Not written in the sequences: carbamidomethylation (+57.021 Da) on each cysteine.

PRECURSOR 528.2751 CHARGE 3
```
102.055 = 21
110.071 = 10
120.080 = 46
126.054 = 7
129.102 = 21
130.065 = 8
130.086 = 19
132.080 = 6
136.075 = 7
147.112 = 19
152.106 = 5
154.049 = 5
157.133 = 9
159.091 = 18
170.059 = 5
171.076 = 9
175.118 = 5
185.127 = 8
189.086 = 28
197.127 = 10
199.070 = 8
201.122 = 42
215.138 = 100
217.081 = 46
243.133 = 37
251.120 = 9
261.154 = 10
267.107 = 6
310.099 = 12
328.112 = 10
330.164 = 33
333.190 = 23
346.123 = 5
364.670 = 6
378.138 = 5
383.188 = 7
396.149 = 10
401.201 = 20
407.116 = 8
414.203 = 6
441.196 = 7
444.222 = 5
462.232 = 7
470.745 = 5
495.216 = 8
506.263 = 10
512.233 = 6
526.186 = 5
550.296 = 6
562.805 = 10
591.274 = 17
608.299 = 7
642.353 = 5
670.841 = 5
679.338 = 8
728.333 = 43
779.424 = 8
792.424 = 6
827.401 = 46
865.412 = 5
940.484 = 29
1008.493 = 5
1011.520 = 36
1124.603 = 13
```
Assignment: LESELAIVHEEWK (99%)
PTMs: none
Chemical formula: C72H111N17O23
Monoisotopic mass: 1581.8039 Da
Explained intensity: 73%
Bonds covered: 11 of 12
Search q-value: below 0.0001
Precursor neutral mass: 1581.803 Da
Peak labels: {"102.055": "imm. E", "110.071": "imm. H", "129.102": "y1-H2O", "130.086": "y1-NH3", "147.112": "y1", "157.133": "internal LA-CO", "159.091": "imm. W", "185.127": "internal LA", "189.086": "internal ES-CO", "199.070": "internal ES-H2O", "215.138": "a2", "217.081": "internal ES", "243.133": "b2", "267.107": "internal HE", "328.112": "internal ESE-H2O", "330.164": "b3", "333.190": "y2", "346.123": "internal ESE", "364.670": "y5²⁺", "378.138": "internal HEE-H2O", "396.149": "internal HEE", "401.201": "internal SELA", "414.203": "y6²⁺", "441.196": "b4-H2O", "444.222": "y3-H2O", "462.232": "y3", "470.745": "y7²⁺", "495.216": "internal VHEE", "506.263": "y8²⁺", "562.805": "y9²⁺", "591.274": "y4", "670.841": "y11²⁺", "728.333": "y5", "827.401": "y6", "940.484": "y7", "1011.520": "y8", "1124.603": "y9"}

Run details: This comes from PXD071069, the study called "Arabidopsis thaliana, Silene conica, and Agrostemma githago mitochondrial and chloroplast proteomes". Sample details: organism: Arabidopsis thaliana; strain: Col-0; material: purified chloroplasts from rosette leaves; time: about 9 weeks after sowing; medium: potting mix, short day (10 h light); extract: PreOmics iST lysis, S-trap tryptic digest. Protease used: trypsin. The fragmentation method was HCD, and the measurements were made on Q Exactive HF.